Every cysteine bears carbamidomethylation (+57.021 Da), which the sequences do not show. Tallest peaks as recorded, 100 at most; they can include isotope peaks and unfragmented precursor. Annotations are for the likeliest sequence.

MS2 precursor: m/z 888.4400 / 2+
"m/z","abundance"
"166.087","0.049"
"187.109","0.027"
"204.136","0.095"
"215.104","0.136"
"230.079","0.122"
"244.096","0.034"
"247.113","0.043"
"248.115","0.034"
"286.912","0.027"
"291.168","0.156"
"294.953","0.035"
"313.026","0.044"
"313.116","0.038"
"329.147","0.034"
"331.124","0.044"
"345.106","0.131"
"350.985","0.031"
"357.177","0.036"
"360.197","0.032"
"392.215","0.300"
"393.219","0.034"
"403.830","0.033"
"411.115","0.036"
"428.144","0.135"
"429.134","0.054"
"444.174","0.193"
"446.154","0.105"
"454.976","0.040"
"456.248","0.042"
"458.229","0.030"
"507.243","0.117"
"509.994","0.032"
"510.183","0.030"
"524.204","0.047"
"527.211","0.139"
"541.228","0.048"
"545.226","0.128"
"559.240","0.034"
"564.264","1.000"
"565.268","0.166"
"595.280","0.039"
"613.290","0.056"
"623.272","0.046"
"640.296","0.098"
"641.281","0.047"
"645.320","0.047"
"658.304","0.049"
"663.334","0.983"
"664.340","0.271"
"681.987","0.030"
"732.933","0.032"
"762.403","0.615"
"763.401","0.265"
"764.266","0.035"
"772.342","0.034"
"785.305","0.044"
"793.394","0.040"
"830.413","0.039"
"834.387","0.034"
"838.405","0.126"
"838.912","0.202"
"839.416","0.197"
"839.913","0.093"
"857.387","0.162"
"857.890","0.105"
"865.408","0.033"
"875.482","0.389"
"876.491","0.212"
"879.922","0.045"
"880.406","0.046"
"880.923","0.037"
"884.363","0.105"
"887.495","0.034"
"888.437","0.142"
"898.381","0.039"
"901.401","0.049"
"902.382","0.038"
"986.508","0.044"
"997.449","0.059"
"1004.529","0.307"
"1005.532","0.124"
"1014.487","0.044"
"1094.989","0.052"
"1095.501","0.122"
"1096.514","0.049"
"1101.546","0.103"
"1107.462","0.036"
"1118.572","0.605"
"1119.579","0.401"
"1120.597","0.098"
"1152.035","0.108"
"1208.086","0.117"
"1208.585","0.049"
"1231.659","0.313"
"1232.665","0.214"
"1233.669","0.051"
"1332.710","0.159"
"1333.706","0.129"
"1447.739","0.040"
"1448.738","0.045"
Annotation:
187.109: a2
204.136: y2
215.104: b2
230.079: internal DN
244.096: internal NE
291.168: y3
313.116: internal NDT-18
329.147: b3
331.124: internal NDT
345.106: internal DND
357.177: internal LNE
392.215: y4
393.219: y4 isotope
444.174: b4
446.154: internal DNDT
456.248: internal NELV
458.229: internal TLNE
507.243: y5
527.211: b5-18
545.226: b5
564.264: y6
565.268: y6 isotope
640.296: b6-18
641.281: b6-17
645.320: y7-18
658.304: b6
663.334: y7
664.340: y7 isotope
762.403: y8
763.401: y8 isotope
772.342: b7
838.912: y16(2+)
839.416: y16(2+) isotope
839.913: y16(2+) 2nd isotope
875.482: y9
876.491: y9 isotope
879.922: precursor-17(2+)
884.363: b8-17
888.437: precursor(2+)
901.401: b8
986.508: y10-18
997.449: b9-17
1004.529: y10
1005.532: y10 isotope
1014.487: b9
1101.546: y11-17
1118.572: y11
1119.579: y11 isotope
1231.659: y12
1232.665: y12 isotope
1233.669: y12 2nd isotope
1332.710: y13
1333.706: y13 isotope
1447.739: y14
1448.738: y14 isotope
Possible identities:
#1 VDNDTLNELVVGDTSGK: very strong, 99%
Elemental formula: C73H122N20O31
Calculated mass: 1774.8585 Da
Mass error: +3.9 ppm
Intensity explained: 80%
Bond coverage: 15 of 16
Species: Homo sapiens
Precursor neutral mass: 1774.865 Da
Order taken from the database: G16-K17

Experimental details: The material is from Homo sapiens. MS2 fragmentation method: HCD.